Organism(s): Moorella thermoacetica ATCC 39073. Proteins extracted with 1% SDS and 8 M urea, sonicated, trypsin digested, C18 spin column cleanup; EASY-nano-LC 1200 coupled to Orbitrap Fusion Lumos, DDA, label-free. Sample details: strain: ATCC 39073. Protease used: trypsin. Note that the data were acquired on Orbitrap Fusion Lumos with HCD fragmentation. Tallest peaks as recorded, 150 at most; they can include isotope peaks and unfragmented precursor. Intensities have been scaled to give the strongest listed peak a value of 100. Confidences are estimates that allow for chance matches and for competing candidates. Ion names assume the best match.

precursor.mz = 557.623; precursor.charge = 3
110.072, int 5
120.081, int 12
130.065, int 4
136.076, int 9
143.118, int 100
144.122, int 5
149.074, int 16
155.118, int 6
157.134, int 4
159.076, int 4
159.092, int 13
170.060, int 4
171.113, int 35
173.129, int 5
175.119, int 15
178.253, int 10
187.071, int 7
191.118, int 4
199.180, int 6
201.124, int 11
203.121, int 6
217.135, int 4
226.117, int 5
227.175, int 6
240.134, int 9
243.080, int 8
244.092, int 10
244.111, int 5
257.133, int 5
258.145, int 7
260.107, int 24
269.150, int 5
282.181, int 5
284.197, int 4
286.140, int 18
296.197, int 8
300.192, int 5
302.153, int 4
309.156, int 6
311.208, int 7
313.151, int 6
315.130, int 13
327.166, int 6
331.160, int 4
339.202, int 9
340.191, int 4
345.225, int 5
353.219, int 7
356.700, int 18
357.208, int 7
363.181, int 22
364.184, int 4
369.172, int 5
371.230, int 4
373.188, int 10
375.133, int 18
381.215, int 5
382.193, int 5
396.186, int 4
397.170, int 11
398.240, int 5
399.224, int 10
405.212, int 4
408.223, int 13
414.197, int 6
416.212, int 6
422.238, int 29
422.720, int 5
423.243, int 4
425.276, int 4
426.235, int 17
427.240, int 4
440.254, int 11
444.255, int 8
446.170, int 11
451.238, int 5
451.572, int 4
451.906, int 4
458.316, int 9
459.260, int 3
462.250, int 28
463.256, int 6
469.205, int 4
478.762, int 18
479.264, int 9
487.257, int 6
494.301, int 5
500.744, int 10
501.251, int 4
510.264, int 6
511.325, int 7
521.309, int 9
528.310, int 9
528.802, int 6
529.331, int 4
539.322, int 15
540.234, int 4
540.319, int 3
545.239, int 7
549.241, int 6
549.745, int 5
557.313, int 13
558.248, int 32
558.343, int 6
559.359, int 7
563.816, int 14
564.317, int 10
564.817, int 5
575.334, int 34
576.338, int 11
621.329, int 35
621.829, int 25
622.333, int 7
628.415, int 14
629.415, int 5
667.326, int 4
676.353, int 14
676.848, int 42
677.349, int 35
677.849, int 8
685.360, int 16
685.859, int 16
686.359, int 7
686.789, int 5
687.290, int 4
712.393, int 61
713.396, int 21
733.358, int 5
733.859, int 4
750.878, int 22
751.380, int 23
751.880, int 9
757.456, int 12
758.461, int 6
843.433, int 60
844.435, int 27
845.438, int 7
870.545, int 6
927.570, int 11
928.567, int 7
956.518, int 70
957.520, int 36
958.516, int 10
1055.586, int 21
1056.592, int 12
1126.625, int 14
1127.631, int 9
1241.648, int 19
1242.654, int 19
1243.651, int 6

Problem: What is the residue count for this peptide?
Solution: The peptide has 15 residues.

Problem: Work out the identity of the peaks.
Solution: 175.119 y1 +R; 363.181 y3 +GM; 462.250 y4 +V; 575.334 y5 +L; 712.393 y6 +H; 356.700 y6++; 843.433 y7 +M; 956.518 y8 +L; 478.762 y8++; 1055.586 y9 +V; 1126.625 y10 +A; 563.816 y10++; 1241.648 y11 +D; 621.329 y11++; 685.360 y12++ +Q; 750.878 y13++ +M; 171.113 b2 +AV; 302.153 b3 +M; 545.239 b5 +QD; 676.353 y12-H2O++; 676.848 y12-NH3++; 143.118 a2; 159.076 int DA-CO; 187.071 int DA; 244.092 int QD; 260.107 int MQ; 284.197 int AVL; 286.140 int DAV; 315.130 int QDA; 375.133 int MQD; 382.193 int LMH; 399.224 int DAVL; 414.197 int QDAV; 446.170 int MQDA; 110.072 immonium H; 144.122 a2 iso1; 364.184 y3 iso1; 463.256 y4 iso1; 479.264 y8++ iso1; 564.317 y10++ iso1; 564.817 y10++ iso2; 576.338 y5 iso1; 621.829 y11++ iso1; 622.333 y11++ iso2; 677.349 y12-NH3++ iso1; 677.849 y12-NH3++ iso2; 685.859 y12++ iso1; 686.359 y12++ iso2; 713.396 y6 iso1; 751.380 y13++ iso1; 751.880 y13++ iso2; 844.435 y7 iso1; 845.438 y7 iso2; 957.520 y8 iso1; 958.516 y8 iso2; 1056.592 y9 iso1; 1127.631 y10 iso1; 1242.654 y11 iso1; 1243.651 y11 iso2

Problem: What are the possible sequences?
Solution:
1. AVMQDAVLMHLVGMR 99%

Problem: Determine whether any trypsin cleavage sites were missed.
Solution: Missed sites: 0.

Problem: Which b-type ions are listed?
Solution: b2, b3 and b5.

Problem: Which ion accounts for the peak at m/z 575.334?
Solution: m/z: 575.334 | Ion: y5 | Description: the last 5 residues (LVGMR), charge 1+